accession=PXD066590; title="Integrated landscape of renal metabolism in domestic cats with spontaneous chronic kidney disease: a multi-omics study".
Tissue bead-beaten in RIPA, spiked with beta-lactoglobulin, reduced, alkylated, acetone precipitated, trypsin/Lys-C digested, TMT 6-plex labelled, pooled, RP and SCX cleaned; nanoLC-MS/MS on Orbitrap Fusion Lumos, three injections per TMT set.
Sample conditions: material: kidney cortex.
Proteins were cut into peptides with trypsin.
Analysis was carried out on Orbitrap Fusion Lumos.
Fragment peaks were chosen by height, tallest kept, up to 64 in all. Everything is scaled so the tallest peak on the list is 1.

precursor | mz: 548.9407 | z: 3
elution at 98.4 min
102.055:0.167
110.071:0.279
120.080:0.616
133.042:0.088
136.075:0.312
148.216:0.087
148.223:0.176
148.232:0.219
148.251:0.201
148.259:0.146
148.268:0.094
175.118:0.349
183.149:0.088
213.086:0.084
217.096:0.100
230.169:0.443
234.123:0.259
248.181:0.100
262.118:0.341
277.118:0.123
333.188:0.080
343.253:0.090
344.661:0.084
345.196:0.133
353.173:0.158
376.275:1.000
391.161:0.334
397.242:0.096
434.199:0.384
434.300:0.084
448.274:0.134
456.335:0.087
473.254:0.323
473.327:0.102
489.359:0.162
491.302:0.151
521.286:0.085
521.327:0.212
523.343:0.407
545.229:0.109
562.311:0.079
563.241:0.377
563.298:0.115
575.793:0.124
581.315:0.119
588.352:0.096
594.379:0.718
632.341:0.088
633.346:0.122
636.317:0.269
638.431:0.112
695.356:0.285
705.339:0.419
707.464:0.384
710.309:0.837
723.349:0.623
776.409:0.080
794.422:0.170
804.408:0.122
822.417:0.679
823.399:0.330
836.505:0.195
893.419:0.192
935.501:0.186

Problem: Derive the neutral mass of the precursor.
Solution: It is 1643.800 Da, since (m/z − 1.00728) × 3 gives that value.

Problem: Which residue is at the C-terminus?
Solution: R (arginine).

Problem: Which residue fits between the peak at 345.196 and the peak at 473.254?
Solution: A difference of 128.058 is observed; it matches glutamine (Q), residue mass 128.059.

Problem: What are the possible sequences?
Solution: [+229.1629]-DQYSVIFESGDR, 0.99

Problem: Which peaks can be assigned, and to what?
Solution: [(102.055, "imm E"), (120.080, "imm F"), (136.075, "imm Y"), (175.118, "y1"), (230.169, "tag ion"), (345.196, "b1"), (434.199, "y4"), (473.254, "b2"), (545.229, "y5-H2O"), (563.241, "y5"), (636.317, "b3"), (695.356, "a4"), (705.339, "b4-H2O"), (710.309, "y6"), (723.349, "b4"), (794.422, "a5"), (804.408, "b5-H2O"), (822.417, "b5"), (823.399, "y7"), (935.501, "b6")]

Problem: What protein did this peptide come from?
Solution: Eukaryotic translation initiation factor 3 subunit B (EIF3B, A0ABI7W587), residues 299 to 310.

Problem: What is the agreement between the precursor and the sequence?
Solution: With a calculated m/z of 548.9404, the error comes to +0.5 ppm.

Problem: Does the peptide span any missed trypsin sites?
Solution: Missed sites: 0.